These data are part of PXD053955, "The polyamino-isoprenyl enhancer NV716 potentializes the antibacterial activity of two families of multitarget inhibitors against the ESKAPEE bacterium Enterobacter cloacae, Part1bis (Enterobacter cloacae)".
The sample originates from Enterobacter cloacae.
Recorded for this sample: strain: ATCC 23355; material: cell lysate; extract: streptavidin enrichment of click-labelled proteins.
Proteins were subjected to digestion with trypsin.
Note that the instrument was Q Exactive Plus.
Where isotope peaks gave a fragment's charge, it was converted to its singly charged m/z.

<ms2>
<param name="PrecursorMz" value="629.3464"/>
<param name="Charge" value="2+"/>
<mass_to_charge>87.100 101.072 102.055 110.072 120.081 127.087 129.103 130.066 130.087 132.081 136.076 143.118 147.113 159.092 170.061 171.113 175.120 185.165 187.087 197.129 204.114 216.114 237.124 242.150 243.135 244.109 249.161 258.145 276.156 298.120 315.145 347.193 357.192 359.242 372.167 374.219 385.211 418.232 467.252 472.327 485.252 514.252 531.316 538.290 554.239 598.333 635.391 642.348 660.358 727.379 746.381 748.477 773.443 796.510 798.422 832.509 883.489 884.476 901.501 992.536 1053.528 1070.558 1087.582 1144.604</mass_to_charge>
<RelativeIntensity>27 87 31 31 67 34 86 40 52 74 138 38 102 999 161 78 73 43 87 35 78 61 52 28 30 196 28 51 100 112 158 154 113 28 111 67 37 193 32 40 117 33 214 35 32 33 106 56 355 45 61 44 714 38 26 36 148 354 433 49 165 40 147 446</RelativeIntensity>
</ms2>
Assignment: IGWQLELAAEK
Reliability: very strong
Could also be: n/a
PTMs: none | Molecular formula: C58H92N14O17 | Precursor mass error: +1.4 ppm | Bonds covered: 10 of 10 | Neutral mass: 1256.678 Da
Ions assigned:
- imm(W), 159.092
- y7, 773.443
- y10, 1144.604
- y8, 901.501
- y6, 660.358
- y8-NH3, 884.476
- y5, 531.316
- int. GW, 244.109
- y4, 418.232
- int. WQ, 315.145
- y3, 347.193
- y8-H2O, 883.489
- y9, 1087.582
- b4, 485.252
- b3, 357.192
- int. GWQ, 372.167
- y1, 147.113
- y2, 276.156
- imm(Q), 101.072
- y1-H2O, 129.103
- b2, 171.113
- int. GW-CO, 216.114
- y6-H2O, 642.348
- y1-NH3, 130.087
- y2-H2O, 258.145
- b6, 727.379
- y9-NH3, 1070.558
- a2, 143.118
- int. ELAA, 385.211
- b5, 598.333
- imm(E), 102.055
- int. LE, 243.135
- int. QL, 242.150